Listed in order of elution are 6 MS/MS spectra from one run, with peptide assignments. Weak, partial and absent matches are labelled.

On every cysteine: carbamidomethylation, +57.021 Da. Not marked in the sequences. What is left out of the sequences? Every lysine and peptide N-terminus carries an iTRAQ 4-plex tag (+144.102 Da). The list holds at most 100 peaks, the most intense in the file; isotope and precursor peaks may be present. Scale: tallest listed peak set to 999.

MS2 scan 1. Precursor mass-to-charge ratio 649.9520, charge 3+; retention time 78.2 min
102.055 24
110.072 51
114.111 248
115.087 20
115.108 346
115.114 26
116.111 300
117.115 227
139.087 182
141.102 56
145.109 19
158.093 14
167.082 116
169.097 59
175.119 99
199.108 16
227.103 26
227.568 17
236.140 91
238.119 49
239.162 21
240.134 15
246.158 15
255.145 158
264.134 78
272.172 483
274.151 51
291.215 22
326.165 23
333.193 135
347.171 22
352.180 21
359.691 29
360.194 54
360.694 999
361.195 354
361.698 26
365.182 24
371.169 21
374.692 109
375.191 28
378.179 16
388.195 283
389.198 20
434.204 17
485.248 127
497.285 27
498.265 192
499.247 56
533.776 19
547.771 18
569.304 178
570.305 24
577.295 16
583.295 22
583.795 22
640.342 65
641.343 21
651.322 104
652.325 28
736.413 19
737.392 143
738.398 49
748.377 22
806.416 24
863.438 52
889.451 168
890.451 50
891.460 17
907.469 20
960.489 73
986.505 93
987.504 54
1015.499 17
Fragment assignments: 175.119 (y1), 272.172 (y2), 498.265 (y4), 569.304 (y5), 640.342 (y6), 737.392 (y7), 274.151 (b1), 388.195 (b2), 485.248 (b3), 863.438 (b7), 158.093 (y1-NH3), 255.145 (y2-NH3), 806.416 (y8-H3PO4), 371.169 (b2-NH3), 748.377 (b6-H2O), 246.158 (a1), 141.102 (internal PA-CO), 169.097 (internal PA), 199.108 (internal PQ(+0.98)-CO), 227.103 (internal PQ(+0.98)), 240.134 (internal PAA), 102.055 (imm. E), 145.109 (whole tag), 114.111 (reporter), 115.108 (reporter), 115.114 (reporter), 116.111 (reporter), 117.115 (reporter), 389.198 (b2 isotope), 570.305 (y5 isotope), 641.343 (y6 isotope), 738.398 (y7 isotope)
Possible peptides:
#1 ENPPSPPT(+79.97)S(+79.97)PAAPQ(+0.98)PR [likely, 75%]

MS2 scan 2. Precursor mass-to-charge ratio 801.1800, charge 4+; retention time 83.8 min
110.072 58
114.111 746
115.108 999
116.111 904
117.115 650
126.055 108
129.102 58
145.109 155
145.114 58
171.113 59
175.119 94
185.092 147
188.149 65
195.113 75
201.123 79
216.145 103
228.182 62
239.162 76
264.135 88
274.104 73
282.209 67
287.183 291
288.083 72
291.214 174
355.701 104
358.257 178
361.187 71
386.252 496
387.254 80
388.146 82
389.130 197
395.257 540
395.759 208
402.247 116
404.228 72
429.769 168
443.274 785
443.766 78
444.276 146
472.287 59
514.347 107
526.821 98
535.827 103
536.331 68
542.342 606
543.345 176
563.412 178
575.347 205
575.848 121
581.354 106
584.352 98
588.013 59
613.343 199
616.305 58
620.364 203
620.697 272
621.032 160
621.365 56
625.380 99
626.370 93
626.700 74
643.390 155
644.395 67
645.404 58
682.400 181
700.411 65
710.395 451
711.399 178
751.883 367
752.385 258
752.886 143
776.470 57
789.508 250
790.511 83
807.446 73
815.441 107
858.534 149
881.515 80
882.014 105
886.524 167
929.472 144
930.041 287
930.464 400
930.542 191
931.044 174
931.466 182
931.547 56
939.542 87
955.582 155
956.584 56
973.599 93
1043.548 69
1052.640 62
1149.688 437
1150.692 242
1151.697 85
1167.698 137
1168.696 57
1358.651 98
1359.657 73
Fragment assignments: 291.214 (y1), 563.412 (y2), 282.209 (y2++), 789.508 (y4), 395.257 (y4++), 216.145 (b1), 287.183 (b2), 386.252 (b3), 443.274 (b4), 542.342 (b5), 643.390 (b6), 700.411 (b7), 858.534 (y5-H3PO4), 429.769 (y5-H3PO4++), 955.582 (y6-H3PO4), 1052.640 (y7-H3PO4), 526.821 (y7-H3PO4++), 1149.688 (y8-H3PO4), 575.347 (y8-H3PO4++), 881.515 (y12-H3PO4++), 930.041 (y13-H3PO4++), 625.380 (b6-H2O), 682.400 (b7-H2O), 188.149 (a1), 358.257 (a3), 514.347 (a5), 171.113 (internal AV), 195.113 (internal PP), 201.123 (internal VT), 388.146 (internal TGND), 402.247 (internal KE), 581.354 (internal PPNK), 613.343 (internal PNKE), 710.395 (internal PPNKE), 807.446 (internal PPNKEP), 145.109 (whole tag), 114.111 (reporter), 115.108 (reporter), 116.111 (reporter), 117.115 (reporter), 387.254 (b3 isotope), 395.759 (y4++ isotope), 444.276 (b4 isotope), 543.345 (b5 isotope), 575.848 (y8-H3PO4++ isotope), 644.395 (b6 isotope), 645.404 (b6 2nd isotope), 711.399 (internal PPNKE isotope), 790.511 (y4 isotope), 882.014 (y12-H3PO4++ isotope), 930.542 (y13-H3PO4++ isotope), 931.044 (y13-H3PO4++ 2nd isotope), 931.547 (y13-H3PO4++ 3rd isotope), 956.584 (y6-H3PO4 isotope), 1150.692 (y8-H3PO4 isotope), 1151.697 (y8-H3PO4 2nd isotope)
Possible peptides:
#1 AAVGVTGNDITTPPNKEPPPS(+79.97)PEKK at M+1 [very likely, 90%]
Monoisotopic mass: 3199.6977 Da
Matched intensity: 71%
Order taken from the database: N8-S21, P22-E23

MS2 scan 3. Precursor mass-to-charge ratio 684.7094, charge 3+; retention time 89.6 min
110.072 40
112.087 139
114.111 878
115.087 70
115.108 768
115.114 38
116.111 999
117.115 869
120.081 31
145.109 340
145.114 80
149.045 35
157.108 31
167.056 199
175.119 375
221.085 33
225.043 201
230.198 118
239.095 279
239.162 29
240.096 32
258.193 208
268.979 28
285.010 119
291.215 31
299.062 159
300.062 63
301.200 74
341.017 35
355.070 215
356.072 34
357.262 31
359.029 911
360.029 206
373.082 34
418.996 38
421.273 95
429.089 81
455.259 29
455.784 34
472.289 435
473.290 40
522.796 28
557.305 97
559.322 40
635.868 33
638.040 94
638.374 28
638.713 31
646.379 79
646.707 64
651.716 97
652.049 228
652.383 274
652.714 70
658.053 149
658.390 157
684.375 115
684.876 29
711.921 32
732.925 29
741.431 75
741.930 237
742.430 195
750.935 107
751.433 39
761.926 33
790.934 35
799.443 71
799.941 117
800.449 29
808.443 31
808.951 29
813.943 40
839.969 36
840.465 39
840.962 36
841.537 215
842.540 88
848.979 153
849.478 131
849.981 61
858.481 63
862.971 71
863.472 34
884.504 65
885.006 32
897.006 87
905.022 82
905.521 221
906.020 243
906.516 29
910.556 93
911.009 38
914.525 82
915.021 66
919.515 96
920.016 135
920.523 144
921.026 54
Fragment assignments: 175.119 (y1), 841.537 (y6), 421.273 (y6++), 258.193 (b1), 357.262 (b2), 472.289 (b3), 559.322 (b4), 157.108 (y1-H2O), 455.259 (y4-NH3), 910.556 (y7-H2O), 455.784 (y7-H2O++), 799.443 (y13-H3PO4++), 848.979 (y14-H3PO4++), 741.431 (b6-H3PO4), 557.305 (b9-H3PO4++), 741.930 (b11-H3PO4++), 230.198 (a1), 652.049 (precursor-H3PO4+++), 112.087 (imm. R-NH3), 145.109 (whole tag), 114.111 (reporter), 115.108 (reporter), 115.114 (reporter), 116.111 (reporter), 117.115 (reporter), 473.290 (b3 isotope), 652.383 (precursor-H3PO4+++ isotope), 652.714 (precursor-H3PO4+++ 2nd isotope), 742.430 (b11-H3PO4++ isotope), 799.941 (y13-H3PO4++ isotope), 800.449 (y13-H3PO4++ 2nd isotope), 842.540 (y6 isotope), 849.478 (y14-H3PO4++ isotope), 849.981 (y14-H3PO4++ 2nd isotope)
Possible peptides:
#1 LVDSLS(+79.97)Q(+0.98)RSPKPSLR [likely, 75%]
#2 LVDSLSQRS(+79.97)PKPSLR at M+1 [long shot, 10%]

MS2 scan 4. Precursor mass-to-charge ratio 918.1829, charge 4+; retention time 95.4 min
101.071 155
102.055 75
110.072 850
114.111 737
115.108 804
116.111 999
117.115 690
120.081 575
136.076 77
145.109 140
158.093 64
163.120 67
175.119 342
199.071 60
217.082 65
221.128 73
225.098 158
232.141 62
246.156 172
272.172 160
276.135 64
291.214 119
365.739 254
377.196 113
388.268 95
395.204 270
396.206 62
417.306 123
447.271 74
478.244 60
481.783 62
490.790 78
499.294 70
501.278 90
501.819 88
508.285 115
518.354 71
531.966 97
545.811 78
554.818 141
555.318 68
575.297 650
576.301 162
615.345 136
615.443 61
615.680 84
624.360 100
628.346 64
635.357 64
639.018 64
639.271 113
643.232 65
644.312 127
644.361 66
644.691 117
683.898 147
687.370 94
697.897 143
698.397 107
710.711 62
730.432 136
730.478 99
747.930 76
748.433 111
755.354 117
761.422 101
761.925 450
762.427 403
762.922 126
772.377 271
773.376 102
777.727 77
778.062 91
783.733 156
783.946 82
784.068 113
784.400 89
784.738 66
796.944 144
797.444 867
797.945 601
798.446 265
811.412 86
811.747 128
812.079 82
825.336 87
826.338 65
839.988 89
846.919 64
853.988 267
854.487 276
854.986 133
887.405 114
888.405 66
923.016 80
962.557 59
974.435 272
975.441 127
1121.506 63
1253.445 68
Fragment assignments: 175.119 (y1), 246.156 (y2), 377.196 (y3), 478.244 (y4), 575.297 (y5), 417.306 (b1), 518.354 (b2), 730.432 (b4), 501.819 (b5++), 624.360 (b7++), 697.897 (b8++), 761.925 (b9++), 508.285 (b9+++), 797.444 (b10++), 531.966 (b10+++), 853.988 (b11++), 615.345 (b12+++), 644.361 (b13+++), 687.370 (b14+++), 783.733 (b17+++), 158.093 (y1-NH3), 772.377 (y7-H3PO4), 887.405 (y8-H3PO4), 974.435 (y9-H3PO4), 1121.506 (y10-H3PO4), 199.071 (internal SE-H2O), 217.082 (internal SE), 225.098 (internal HS), 276.135 (internal FQ), 101.071 (imm. Q), 102.055 (imm. E), 110.072 (imm. H), 120.081 (imm. F), 145.109 (whole tag), 114.111 (reporter), 115.108 (reporter), 116.111 (reporter), 117.115 (reporter), 576.301 (y5 isotope), 615.680 (b12+++ isotope), 644.691 (b13+++ isotope), 698.397 (b8++ isotope), 762.427 (b9++ isotope), 773.376 (y7-H3PO4 isotope), 784.068 (b17+++ isotope), 784.400 (b17+++ 2nd isotope), 784.738 (b17+++ 3rd isotope), 797.945 (b10++ isotope), 798.446 (b10++ 2nd isotope), 854.487 (b11++ isotope), 854.986 (b11++ 2nd isotope), 888.405 (y8-H3PO4 isotope), 975.441 (y9-H3PO4 isotope)
Possible peptides:
#1 KTPDKMNFQAIHSESSDTFSDQS(+79.97)PTMAR at M+1 [near certain, 99%]
Monoisotopic mass: 3667.7013 Da
Matched intensity: 74%
Order taken from the database: P3-D4, M6-N7, S15-D17, T18-S23

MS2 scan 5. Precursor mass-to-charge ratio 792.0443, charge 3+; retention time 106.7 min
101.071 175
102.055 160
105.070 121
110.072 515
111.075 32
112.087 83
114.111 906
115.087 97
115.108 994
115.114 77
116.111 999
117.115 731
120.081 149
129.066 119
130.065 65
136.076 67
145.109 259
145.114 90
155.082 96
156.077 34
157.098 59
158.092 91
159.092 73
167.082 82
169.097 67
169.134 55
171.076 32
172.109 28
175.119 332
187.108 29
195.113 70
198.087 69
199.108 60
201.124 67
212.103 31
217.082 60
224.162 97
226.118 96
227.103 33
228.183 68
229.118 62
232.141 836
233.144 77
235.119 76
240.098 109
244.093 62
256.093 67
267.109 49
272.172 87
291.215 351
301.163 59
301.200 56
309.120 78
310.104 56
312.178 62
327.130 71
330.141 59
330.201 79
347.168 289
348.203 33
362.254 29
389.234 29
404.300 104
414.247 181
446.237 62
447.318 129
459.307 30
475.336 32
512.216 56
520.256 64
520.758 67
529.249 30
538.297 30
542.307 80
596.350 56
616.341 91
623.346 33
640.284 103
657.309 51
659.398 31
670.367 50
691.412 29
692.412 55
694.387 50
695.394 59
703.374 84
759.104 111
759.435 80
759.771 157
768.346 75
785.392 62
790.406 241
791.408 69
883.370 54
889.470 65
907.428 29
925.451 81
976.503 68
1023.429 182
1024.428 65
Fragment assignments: 175.119 (y1), 347.168 (y3), 446.237 (y4), 616.341 (y6), 703.374 (y7), 790.406 (y8), 889.470 (y9), 976.503 (y10), 232.141 (b1), 640.284 (b4), 768.346 (b5), 883.370 (b6), 158.092 (y1-NH3), 330.141 (y3-NH3), 301.163 (b2-H3PO4), 414.247 (b3-H3PO4), 542.307 (b4-H3PO4), 670.367 (b5-H3PO4), 785.392 (b6-H3PO4), 1023.429 (b8-H2O), 101.071 (imm. Q), 102.055 (imm. E), 112.087 (imm. R-NH3), 145.109 (whole tag), 114.111 (reporter), 115.108 (reporter), 115.114 (reporter), 116.111 (reporter), 117.115 (reporter), 233.144 (b1 isotope), 791.408 (y8 isotope), 1024.428 (b8-H2O isotope)
Possible peptides:
#1 SS(+79.97)LQQDGTVEQSVSSGLVN(+0.98)GR at M+1 [likely, 65%]

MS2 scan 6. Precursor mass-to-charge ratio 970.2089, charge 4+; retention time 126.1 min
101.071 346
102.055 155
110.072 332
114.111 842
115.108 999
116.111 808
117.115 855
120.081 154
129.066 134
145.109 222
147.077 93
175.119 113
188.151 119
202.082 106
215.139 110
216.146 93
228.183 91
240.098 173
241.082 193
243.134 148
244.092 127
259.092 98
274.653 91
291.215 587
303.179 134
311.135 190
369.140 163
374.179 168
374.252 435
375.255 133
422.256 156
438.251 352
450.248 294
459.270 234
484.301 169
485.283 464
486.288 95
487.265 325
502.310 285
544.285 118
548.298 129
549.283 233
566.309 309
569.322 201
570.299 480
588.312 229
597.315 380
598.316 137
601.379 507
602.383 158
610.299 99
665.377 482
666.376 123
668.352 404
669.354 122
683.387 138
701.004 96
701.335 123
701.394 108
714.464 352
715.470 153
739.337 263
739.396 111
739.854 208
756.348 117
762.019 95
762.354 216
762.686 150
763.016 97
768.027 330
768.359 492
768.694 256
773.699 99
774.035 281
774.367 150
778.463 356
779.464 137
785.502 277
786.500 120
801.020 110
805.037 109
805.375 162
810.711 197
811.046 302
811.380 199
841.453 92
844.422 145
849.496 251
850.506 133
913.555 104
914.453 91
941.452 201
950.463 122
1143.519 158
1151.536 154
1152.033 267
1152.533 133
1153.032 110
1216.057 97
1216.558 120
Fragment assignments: 291.215 (y1), 438.251 (y2), 566.309 (y3), 665.377 (y4), 778.463 (y5), 849.496 (y6), 1151.536 (y19++), 216.146 (b1), 303.179 (b2), 450.248 (b3), 597.315 (b4), 668.352 (b5), 739.396 (b6), 941.452 (b8), 844.422 (b14++), 762.354 (b20+++), 374.252 (y2-CH4SO), 502.310 (y3-CH4SO), 548.298 (y3-H2O), 549.283 (y3-NH3), 601.379 (y4-CH4SO), 714.464 (y5-CH4SO), 785.502 (y6-CH4SO), 913.555 (y7-CH4SO), 914.453 (b16-H3PO4++), 188.151 (a1), 422.256 (a3), 569.322 (a4), 101.071 (imm. Q), 102.055 (imm. E), 110.072 (imm. H), 120.081 (imm. F), 145.109 (whole tag), 114.111 (reporter), 115.108 (reporter), 116.111 (reporter), 117.115 (reporter), 375.255 (y2-CH4SO isotope), 598.316 (b4 isotope), 602.383 (y4-CH4SO isotope), 666.376 (y4 isotope), 669.354 (b5 isotope), 715.470 (y5-CH4SO isotope), 762.686 (b20+++ isotope), 763.016 (b20+++ 2nd isotope), 779.464 (y5 isotope), 786.500 (y6-CH4SO isotope), 850.506 (y6 isotope), 1152.033 (y19++ isotope), 1152.533 (y19++ 2nd isotope), 1153.032 (y19++ 3rd isotope)
Possible peptides:
#1 ASFFAASDENHRPLS(+79.97)AASNSDQLEEQALVQM(+15.99)K at M+2 [toss-up, 40%]
#2 ASFFAASDENHRPLS(+79.97)AASN(+0.98)SDQLEEQALVQM(+15.99)K at M+1 [long shot, 30%]
#3 ASFFAASDEN(+0.98)HRPLS(+79.97)AASNSDQLEEQALVQM(+15.99)K at M+1 [long shot, 10%]
#4 ASFFAASDENHRPLS(+79.97)AASNSDQ(+0.98)LEEQALVQM(+15.99)K at M+1 [long shot, 10%]
Either deamidation, or the instrument picked a heavier isotope.

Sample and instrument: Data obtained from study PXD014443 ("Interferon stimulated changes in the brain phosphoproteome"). Material from Mus musculus was analysed. Proteins were subjected to digestion with trypsin. The mass spectrometer was Q Exactive.